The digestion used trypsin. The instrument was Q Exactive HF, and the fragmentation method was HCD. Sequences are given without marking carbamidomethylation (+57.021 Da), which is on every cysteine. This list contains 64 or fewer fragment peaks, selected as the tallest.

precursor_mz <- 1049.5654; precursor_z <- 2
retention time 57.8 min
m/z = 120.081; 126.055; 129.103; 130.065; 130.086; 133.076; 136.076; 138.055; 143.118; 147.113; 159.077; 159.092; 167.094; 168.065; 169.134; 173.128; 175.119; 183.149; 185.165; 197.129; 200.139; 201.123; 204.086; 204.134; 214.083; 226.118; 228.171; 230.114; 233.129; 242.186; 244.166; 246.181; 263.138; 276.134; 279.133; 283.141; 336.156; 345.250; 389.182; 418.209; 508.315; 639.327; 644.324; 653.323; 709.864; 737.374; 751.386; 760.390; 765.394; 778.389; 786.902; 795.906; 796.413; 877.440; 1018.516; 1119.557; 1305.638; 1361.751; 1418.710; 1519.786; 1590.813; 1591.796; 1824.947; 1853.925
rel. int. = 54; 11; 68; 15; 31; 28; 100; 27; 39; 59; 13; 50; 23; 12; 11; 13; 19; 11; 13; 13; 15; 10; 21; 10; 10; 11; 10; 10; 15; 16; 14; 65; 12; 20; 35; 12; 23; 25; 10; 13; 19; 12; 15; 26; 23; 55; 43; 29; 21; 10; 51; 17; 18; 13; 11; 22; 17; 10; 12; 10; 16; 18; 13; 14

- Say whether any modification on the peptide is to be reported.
  No, nothing to report.

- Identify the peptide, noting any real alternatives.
  AAFQYRPPSTWLTAYVVK
Match confidence: 0.99

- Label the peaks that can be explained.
  - immonium F, 120.081
- y1-H2O, 129.103
- y1-NH3, 130.086
- immonium Y, 136.076
- y1, 147.113
- immonium W, 159.092
- y2-H2O, 228.171
- y2, 246.181
- int(YV), 263.138
- int(FQ), 276.134
- int(TAY), 336.156
- y3, 345.250
- b4, 418.209
- y4, 508.315
- b11-H2O++, 644.324
- b11++, 653.323
- b12++, 709.864
- b6, 737.374
- b13-H2O++, 751.386
- b13++, 760.390
- b14-H2O++, 786.902
- b14++, 795.906
- b14++ isotope, 796.413
- b15++, 877.440
- b9, 1018.516
- b10, 1119.557
- b11, 1305.638
- y12, 1361.751
- b12, 1418.710
- b13, 1519.786
- b14, 1590.813

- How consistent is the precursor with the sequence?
  We calculate m/z 1049.5596, so the error is +5.5 ppm.

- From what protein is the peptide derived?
  Complement C3 (C3, Q2UVX4, Bos taurus), residues 1066 to 1083.